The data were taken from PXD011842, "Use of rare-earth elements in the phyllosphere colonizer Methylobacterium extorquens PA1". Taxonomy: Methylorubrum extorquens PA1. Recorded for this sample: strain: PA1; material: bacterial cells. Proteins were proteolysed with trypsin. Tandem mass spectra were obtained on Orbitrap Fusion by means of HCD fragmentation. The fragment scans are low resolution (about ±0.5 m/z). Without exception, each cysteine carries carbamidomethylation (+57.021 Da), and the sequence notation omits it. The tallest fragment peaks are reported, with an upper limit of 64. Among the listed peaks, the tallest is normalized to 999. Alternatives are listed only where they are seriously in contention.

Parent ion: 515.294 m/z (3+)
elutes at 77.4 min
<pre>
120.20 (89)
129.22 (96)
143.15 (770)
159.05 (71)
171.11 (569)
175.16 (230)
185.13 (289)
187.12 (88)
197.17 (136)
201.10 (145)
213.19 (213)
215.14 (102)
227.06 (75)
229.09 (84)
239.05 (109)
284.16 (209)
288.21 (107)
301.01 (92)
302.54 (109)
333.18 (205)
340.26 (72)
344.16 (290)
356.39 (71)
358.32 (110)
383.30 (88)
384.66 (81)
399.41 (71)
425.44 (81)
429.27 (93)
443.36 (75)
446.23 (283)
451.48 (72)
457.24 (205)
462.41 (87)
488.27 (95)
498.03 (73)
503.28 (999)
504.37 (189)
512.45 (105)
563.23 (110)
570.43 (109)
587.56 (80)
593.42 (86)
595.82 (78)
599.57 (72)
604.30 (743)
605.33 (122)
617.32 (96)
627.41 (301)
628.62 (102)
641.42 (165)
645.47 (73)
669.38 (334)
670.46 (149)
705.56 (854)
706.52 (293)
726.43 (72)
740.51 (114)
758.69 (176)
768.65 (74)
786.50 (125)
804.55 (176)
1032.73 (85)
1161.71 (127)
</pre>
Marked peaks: 143.15 [a(2)], 171.11 [b(2)], 175.16 [y(1)], 229.09 [y(2)-NH3], 284.16 [b(3)], 333.18 [y(3)], 344.16 [y(7)-H2O²⁺], 383.30 [b(4)], 429.27 [y(4)-NH3], 446.23 [y(4)], 503.28 [y(5)], 504.37 [y(5) iso1], 512.45 [b(10)-H2O²⁺ or b(5)], 604.30 [y(6)], 605.33 [y(6) iso1], 627.41 [b(6)], 705.56 [y(7)], 706.52 [y(7) iso1], 740.51 [b(7)], 804.55 [y(8)], 1161.71 [y(11)]
Suggested sequence: AVIVEDIVTTGLSAR
Estimated confidence: 0.99
Chemical formula: C67H118N18O23 | Matched intensity: 59% | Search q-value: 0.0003 | Protein's organism: Methylorubrum extorquens | Precursor neutral mass: 1542.860 Da